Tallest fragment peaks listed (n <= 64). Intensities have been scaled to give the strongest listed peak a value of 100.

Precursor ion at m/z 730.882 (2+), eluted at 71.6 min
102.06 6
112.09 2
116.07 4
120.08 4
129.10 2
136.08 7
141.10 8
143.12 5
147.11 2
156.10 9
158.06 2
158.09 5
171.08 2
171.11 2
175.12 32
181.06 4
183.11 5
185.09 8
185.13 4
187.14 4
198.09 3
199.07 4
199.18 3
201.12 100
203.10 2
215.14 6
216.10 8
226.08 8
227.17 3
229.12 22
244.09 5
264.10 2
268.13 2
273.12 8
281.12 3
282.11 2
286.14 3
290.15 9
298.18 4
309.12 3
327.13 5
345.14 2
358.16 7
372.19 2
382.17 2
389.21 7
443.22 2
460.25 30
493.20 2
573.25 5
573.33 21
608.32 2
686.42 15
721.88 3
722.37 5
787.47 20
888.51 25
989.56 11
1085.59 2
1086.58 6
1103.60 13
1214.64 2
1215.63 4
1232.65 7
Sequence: DIENTTTLIAVDR
Estimated confidence: confident
PTMs: none | Backbone bonds with an ion: 11 of 12 | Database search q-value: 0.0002 | Organism: Brugia malayi | Measured neutral mass: 1459.749 Da
Marked peaks: 175.12 [y1] | 290.15 [y2] | 389.21 [y3] | 460.25 [y4] | 573.33 [y5] | 686.42 [y6] | 787.47 [y7] | 888.51 [y8] | 989.56 [y9] | 1103.60 [y10] | 1232.65 [y11] | 229.12 [b2] | 358.16 [b3] | 573.25 [b5] | 158.09 [y1-NH3] | 273.12 [y2-NH3] | 372.19 [y3-NH3] | 443.22 [y4-NH3] | 1085.59 [y10-H2O] | 1086.58 [y10-NH3] | 1214.64 [y11-H2O] | 1215.63 [y11-NH3] | 608.32 [y11-NH3++] | 201.12 [a2] | 721.88 [p-H2O++] | 722.37 [p-NH3++] | 143.12 [internal-AV-CO] | 171.11 [internal-AV] | 185.09 [internal-TT-H2O] | 185.13 [internal-IA] | 187.14 [internal-TL-CO] | 198.09 [internal-NT-H2O] | 199.18 [internal-LI-CO] | 203.10 [internal-TT] | 215.14 [internal-TL] | 216.10 [internal-NT] | 226.08 [internal-EN-H2O] | 227.17 [internal-LI] | 244.09 [internal-EN] | 286.14 [internal-AVD] | 327.13 [internal-ENT-H2O] | 345.14 [internal-ENT] | 102.06 [immonium E] | 112.09 [immonium R-NH3]

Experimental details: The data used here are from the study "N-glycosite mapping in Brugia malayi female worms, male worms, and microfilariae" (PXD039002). The analysed material came from Brugia malayi. Recorded for this sample: material: microfilariae; time: microfilariae; treatment: PNGase F deglycosylation in 18O water; extract: total tryptic peptides (no enrichment). Proteins were subjected to digestion with trypsin. Spectra from Q Exactive, fragmentation method HCD.